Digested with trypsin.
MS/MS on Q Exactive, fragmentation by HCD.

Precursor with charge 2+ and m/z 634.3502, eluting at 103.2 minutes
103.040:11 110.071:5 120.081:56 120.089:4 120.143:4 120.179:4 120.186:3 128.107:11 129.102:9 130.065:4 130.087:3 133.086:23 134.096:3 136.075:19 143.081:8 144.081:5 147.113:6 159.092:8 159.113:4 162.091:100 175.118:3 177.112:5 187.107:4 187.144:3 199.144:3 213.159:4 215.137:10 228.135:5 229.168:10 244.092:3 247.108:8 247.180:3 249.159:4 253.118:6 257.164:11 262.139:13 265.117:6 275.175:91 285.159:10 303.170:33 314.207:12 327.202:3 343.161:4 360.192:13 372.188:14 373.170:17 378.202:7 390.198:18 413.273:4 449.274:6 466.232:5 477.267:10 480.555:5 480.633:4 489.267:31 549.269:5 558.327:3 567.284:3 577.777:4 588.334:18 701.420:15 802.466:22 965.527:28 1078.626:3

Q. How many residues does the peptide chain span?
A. 10 residues.

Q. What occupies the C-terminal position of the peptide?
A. K, lysine.

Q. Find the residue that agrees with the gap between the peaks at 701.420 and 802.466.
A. A gap of 101.046 fits threonine (T), residue mass 101.048.

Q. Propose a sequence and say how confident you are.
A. [Acetyl]-FLYTLVVQDK
Confidence: 85%
Not ruled out: something unlisted, 15%

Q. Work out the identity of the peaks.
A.
y1 147.113
y2 262.139
y3 390.198
y4 489.267
y5 588.334
y6 701.420
y7 802.466
y8 965.527
y9 1078.626
b2 303.170
b3 466.232
b4 567.284
y1-18 129.102
y1-17 130.087
y3-18 372.188
y3-17 373.170
b2-18 285.159
b4-18 549.269
a1 162.091
a2 275.175
int(TL-28) 187.144
int(VV) 199.144
int(LV) 213.159
int(TL) 215.137
int(VQ) 228.135
int(QD) 244.092
int(YT-18) 247.108
int(YT) 265.117
int(TLV) 314.207
int(VVQ) 327.202
int(VQD) 343.161
int(LYT-18) 360.192
int(LYT) 378.202
int(TLVV) 413.273
int(YTLV) 477.267
F immonium 120.081
Y immonium 136.075